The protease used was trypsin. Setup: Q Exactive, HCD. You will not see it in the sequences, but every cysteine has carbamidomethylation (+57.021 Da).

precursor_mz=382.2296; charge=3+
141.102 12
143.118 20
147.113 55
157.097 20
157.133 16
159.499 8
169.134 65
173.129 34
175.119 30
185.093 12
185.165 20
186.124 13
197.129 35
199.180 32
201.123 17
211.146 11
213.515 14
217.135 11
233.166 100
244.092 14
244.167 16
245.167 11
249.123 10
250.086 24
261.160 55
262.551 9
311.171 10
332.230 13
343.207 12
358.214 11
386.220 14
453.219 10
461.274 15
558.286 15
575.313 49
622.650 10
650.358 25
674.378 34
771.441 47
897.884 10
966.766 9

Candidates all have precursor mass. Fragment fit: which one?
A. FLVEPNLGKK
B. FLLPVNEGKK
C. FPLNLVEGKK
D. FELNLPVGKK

FLLPVNEGKK, labeled B. b and y ions matched in the spectrum: 3 for A, 8 for B, 4 for C and 2 for D.

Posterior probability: 99%
Ions assigned: y(1) = 147.11; internal-PV-CO = 169.13; internal-GK = 186.12; internal-PV = 197.13; a(2) = 233.17; internal-NE = 244.09; b(2) = 261.16; internal-PVN = 311.17; y(3) = 332.23; y(7)^2 = 386.22; y(4) = 461.27; y(5)-NH3 = 558.29; y(5) = 575.31; y(6) = 674.38; y(7) = 771.44